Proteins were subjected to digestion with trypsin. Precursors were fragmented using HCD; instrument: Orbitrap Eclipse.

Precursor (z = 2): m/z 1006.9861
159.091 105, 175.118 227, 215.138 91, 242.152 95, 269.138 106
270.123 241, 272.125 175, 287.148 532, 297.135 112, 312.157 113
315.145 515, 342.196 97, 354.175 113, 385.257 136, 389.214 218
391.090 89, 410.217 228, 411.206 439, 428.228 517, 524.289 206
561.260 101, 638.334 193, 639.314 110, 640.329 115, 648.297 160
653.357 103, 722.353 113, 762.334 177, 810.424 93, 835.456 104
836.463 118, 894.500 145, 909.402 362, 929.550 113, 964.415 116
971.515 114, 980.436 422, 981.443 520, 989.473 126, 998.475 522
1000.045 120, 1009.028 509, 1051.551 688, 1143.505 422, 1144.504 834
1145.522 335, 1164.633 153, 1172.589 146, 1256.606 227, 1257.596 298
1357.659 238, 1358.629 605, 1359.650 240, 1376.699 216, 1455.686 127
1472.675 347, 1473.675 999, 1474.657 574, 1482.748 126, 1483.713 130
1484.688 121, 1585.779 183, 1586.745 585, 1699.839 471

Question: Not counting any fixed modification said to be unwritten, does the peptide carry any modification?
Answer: No reportable modification.

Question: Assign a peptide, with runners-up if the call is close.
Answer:
1. QWLIDTLYAFNSGDVDR - 0.99

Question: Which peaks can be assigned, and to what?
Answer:
287.148 → a2
998.475 → p-NH3++
981.443 → y9 M+1
428.228 → b3
315.145 → b2
411.206 → b3-NH3
980.436 → y9
1143.505 → y10
909.402 → y8
1472.675 → y13
1357.659 → y12
410.217 → b3-H2O
175.118 → y1
1256.606 → y11
389.214 → y3
524.289 → b4-NH3
638.334 → b5-H2O
762.334 → y7
272.125 → int GDV
648.297 → y6
297.135 → b2-H2O
639.314 → b5-NH3
159.091 → imm W
561.260 → y5

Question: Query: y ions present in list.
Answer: y1, y3, y5, y6, y7, y8, y9, y10, y11, y12 and y13.

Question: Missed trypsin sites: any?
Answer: Missed sites: 0.